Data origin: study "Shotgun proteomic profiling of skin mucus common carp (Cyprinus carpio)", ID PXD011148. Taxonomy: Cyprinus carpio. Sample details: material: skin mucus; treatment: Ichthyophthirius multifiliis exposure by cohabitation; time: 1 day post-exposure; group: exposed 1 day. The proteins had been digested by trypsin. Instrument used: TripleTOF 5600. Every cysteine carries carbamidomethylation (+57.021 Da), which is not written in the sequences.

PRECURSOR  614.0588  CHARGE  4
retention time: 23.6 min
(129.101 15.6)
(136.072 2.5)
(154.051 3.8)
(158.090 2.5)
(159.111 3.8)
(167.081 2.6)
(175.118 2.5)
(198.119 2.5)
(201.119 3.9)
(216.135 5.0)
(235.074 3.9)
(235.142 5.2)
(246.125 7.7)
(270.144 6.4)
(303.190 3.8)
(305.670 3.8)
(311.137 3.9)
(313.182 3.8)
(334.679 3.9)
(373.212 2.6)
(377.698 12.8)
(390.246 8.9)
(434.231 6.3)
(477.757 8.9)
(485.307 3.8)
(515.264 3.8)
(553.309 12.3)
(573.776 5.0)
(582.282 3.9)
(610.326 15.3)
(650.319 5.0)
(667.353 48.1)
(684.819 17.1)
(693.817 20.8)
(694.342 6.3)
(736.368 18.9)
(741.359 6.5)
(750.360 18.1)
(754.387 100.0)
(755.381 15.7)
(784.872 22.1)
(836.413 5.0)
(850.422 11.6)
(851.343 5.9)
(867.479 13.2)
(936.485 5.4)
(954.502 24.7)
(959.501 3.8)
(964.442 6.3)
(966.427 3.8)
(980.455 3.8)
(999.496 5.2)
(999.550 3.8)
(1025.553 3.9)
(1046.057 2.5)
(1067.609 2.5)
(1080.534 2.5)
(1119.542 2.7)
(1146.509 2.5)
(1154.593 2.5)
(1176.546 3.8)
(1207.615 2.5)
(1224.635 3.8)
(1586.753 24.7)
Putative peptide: KSM(ox)SSSSSRPFTSLSLSGGYSKR (good, 90%)
Modifications: oxidation on M3; Molecular formula: C102H169N31O37S; Theoretical neutral mass: 2452.2016 Da; Explained intensity: 71%; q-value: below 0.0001; Taxon: Cyprinus carpio; Neutral mass: 2452.206 Da
Peak assignments:
(129.101 15.6) unknown
(136.072 2.5) unknown
(154.051 3.8) unknown
(158.090 2.5) y1-NH3
(159.111 3.8) unknown
(167.081 2.6) unknown
(175.118 2.5) y1
(198.119 2.5) unknown
(201.119 3.9) unknown
(216.135 5.0) b2
(235.074 3.9) int(SM(ox))
(235.142 5.2) unknown
(246.125 7.7) unknown
(270.144 6.4) unknown
(303.190 3.8) unknown
(305.670 3.8) y5++
(311.137 3.9) unknown
(313.182 3.8) unknown
(334.679 3.9) unknown
(373.212 2.6) unknown
(377.698 12.8) y7++
(390.246 8.9) y3
(434.231 6.3) y8++
(477.757 8.9) y9++
(485.307 3.8) unknown
(515.264 3.8) unknown
(553.309 12.3) y4
(573.776 5.0) unknown
(582.282 3.9) unknown
(610.326 15.3) y5
(650.319 5.0) y6-NH3
(667.353 48.1) y6
(684.819 17.1) b13-H2O++
(693.817 20.8) b13++
(694.342 6.3) unknown
(736.368 18.9) y7-H2O
(741.359 6.5) b14-H2O++
(750.360 18.1) b14++
(754.387 100.0) y7
(755.381 15.7) unknown
(784.872 22.1) b15-H2O++
(836.413 5.0) unknown
(850.422 11.6) b16++
(851.343 5.9) unknown
(867.479 13.2) y8
(936.485 5.4) y9-H2O
(954.502 24.7) y9
(959.501 3.8) unknown
(964.442 6.3) unknown
(966.427 3.8) unknown
(980.455 3.8) unknown
(999.496 5.2) unknown
(999.550 3.8) unknown
(1025.553 3.9) unknown
(1046.057 2.5) unknown
(1067.609 2.5) unknown
(1080.534 2.5) unknown
(1119.542 2.7) y21++
(1146.509 2.5) unknown
(1154.593 2.5) unknown
(1176.546 3.8) unknown
(1207.615 2.5) unknown
(1224.635 3.8) unknown
(1586.753 24.7) b15